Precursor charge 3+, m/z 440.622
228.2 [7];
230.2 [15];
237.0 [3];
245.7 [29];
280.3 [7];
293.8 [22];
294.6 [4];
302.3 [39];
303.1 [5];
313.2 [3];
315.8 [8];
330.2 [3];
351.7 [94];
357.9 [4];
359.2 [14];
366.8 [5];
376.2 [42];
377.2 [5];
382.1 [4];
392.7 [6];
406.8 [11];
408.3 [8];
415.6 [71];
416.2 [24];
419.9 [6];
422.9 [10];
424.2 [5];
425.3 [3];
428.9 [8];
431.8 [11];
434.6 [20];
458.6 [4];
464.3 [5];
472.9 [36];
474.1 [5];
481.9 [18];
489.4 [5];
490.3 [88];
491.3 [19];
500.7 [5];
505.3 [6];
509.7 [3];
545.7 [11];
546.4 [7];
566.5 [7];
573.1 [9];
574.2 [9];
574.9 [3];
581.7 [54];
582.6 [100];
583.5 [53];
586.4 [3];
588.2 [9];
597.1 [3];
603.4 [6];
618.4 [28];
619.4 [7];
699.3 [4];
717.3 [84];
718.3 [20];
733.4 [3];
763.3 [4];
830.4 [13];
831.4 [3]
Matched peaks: 302.3 is y3++, 351.7 is y4++, 359.2 is b4++ or y1-NH3, 376.2 is y1, 377.2 is y1 isotope, 408.3 is y5++, 416.2 is b5++, 434.6 is prec-H2O+++, 472.9 is b6++, 489.4 is y2, 505.3 is b2, 603.4 is y3, 618.4 is b3, 619.4 is b3 isotope, 717.3 is b4, 718.3 is b4 isotope
Possible peptides: {"M[Oxidation]K[TMT6plex]LVNLK[TMT6plex]": "medium", "[TMT6plex]-M[Oxidation]ILDLLK[TMT6plex]": "very low"}
Neutral mass: 1318.844 Da

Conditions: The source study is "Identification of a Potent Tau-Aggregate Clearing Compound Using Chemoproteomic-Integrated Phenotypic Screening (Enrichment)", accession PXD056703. The sample was taken from Homo sapiens. The sample: strain: SH-SY5Y; material: cell lysate; extract: streptavidin enrichment of probe-labelled proteins. Protein cleavage by trypsin. Note that the data were acquired on Orbitrap Fusion Lumos with CID fragmentation. Expect fragment mass errors of up to 0.5 m/z.